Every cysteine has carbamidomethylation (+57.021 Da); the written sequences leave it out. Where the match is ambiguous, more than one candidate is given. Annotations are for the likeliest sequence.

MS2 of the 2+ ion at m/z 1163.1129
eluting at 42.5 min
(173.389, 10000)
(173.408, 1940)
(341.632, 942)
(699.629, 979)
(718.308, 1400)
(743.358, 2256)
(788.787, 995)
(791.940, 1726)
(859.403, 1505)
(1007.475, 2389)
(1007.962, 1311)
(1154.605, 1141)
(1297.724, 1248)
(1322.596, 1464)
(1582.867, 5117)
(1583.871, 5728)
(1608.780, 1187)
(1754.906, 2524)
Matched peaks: y13 1297.72, y16 +PST 1582.87, y16^2+ 791.94, y18 +GD 1754.91, b8 743.36, parent-NH3^2+ 1154.61, y16 13C 1583.87
Assignment: ISGEALGDPSTGPLDAAVLTQ(+0.98)LAK
Confidence: about even

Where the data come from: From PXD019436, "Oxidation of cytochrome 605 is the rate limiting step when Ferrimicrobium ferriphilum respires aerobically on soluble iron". The analysed material came from Ferrimicrobium acidiphilum DSM 19497. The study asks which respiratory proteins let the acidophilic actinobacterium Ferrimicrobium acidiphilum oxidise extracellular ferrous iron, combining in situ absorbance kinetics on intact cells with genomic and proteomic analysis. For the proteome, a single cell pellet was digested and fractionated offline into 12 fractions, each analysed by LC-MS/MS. Sample conditions: run type: fraction series; strain: DSM 19497; material: cells; fraction: basic reverse phase fraction 10. Proteins were subjected to digestion with trypsin. Instrument used: Orbitrap Fusion. Fragmentation used: HCD.